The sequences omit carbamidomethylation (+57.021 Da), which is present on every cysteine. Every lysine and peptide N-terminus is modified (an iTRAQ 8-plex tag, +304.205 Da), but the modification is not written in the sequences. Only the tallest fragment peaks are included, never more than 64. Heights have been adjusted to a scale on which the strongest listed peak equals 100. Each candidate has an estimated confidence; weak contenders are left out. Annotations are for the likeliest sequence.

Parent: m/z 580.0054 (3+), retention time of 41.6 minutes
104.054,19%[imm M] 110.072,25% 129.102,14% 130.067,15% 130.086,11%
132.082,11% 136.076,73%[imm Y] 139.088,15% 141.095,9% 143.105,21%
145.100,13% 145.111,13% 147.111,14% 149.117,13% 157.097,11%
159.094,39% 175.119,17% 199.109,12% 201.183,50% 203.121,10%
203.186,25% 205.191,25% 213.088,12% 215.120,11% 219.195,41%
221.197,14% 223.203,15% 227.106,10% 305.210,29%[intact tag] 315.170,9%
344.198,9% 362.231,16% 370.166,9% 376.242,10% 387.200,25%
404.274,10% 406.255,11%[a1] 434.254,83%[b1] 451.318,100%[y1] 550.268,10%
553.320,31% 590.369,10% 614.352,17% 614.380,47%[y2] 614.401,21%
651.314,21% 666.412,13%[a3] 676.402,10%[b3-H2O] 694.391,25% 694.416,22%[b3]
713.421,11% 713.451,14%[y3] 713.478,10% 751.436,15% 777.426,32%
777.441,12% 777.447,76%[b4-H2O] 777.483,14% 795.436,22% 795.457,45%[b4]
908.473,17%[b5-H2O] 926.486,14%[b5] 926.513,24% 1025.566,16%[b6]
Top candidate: EFITMVVYK, secure, 99%
PTMs: only the fixed ones
Calculated mass: 1736.9996 Da
Mass error: -3.0 ppm
Explained intensity: 42%
Cleavages seen: 7 of 8
Protein: Calpain catalytic domain-containing protein (CAPN7, A0ABI7ZUK8)
Neutral mass: 1736.994 Da

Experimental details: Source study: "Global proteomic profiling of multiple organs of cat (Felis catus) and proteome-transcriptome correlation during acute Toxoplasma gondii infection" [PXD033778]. The sample analysed here came from Felis catus. Conditions of this sample: time: 7 days post-infection. For digestion, trypsin was used. The mass spectrometer used for acquisition was TripleTOF 5600.